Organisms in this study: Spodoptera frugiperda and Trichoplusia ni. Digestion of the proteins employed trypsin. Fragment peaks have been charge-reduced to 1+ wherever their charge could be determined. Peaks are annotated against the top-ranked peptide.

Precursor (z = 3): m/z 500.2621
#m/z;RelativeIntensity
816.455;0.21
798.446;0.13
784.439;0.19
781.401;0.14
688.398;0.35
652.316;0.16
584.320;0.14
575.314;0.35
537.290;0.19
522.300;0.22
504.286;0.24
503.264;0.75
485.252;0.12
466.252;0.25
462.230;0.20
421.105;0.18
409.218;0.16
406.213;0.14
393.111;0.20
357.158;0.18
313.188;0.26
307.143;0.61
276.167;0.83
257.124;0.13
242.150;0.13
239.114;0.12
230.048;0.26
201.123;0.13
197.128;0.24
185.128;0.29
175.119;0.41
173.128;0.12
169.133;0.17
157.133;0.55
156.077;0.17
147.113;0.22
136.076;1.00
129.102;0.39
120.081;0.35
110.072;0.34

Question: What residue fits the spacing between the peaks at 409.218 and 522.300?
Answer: It works out to 113.082, which fits leucine or isoleucine (L/I) (residue mass 113.084).

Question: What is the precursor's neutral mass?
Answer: In daltons, 1497.764, from (m/z − 1.00728) × 3.

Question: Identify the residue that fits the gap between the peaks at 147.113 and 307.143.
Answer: Difference 160.030, in line with cysteine (C) with carbamidomethylation (residue mass 160.031).

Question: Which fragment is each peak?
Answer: immonium H 110.072, y1-18 129.102, immonium Y 136.076, y1 147.113, y2 307.143, int. PVC(cam) 357.158, y3 406.213, b4 409.218, y4-18 485.252, y4 503.264, b5-18 504.286, b5 522.300

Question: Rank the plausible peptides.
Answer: GLHTLPDYVPVC(cam)K 0.99

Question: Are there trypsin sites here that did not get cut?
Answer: No.

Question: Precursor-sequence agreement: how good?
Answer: m/z calculated: 500.2623. Resulting error: -0.3 ppm.

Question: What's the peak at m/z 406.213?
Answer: m/z 406.213 corresponds to y3, i.e. the last 3 residues (VCK), charge 1+.

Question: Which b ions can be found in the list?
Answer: b4 and b5.